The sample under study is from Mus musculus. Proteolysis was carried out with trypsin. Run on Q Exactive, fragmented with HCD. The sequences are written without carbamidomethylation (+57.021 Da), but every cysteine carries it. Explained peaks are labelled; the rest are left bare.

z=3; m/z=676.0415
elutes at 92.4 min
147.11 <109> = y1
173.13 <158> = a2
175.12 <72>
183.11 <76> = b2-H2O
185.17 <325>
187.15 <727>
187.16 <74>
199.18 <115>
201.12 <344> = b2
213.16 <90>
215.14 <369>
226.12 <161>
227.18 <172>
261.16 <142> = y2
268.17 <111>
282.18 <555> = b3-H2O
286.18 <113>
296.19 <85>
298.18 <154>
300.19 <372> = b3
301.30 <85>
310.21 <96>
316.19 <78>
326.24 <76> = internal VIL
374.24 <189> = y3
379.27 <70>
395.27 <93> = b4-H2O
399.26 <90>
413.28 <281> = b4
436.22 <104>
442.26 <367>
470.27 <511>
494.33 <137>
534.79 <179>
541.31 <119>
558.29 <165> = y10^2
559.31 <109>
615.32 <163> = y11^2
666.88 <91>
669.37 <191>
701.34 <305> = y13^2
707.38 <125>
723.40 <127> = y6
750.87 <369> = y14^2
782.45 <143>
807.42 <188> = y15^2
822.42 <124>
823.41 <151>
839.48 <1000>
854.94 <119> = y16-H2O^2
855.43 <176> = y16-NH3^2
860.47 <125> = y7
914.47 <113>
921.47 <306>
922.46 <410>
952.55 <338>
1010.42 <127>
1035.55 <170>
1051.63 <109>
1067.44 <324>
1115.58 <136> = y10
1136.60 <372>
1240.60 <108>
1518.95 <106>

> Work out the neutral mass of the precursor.
The m/z less the proton mass (1.00728), all multiplied by 3, is 2025.103 Da.

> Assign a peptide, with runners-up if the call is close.
LSVILVGDNPASHSYVLNK
Certainty: very high, 99%

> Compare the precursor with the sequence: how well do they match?
That is an error of +6.5 ppm, since the calculated m/z is 676.0371.

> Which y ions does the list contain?
y1, y2, y3, y6, y7, y10, y11, y13, y14 and y15.

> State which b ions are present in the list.
b2, b3 and b4.

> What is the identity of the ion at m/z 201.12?
At m/z 201.12 the ion is b2, which denotes the first 2 residues (LS), charge 1+.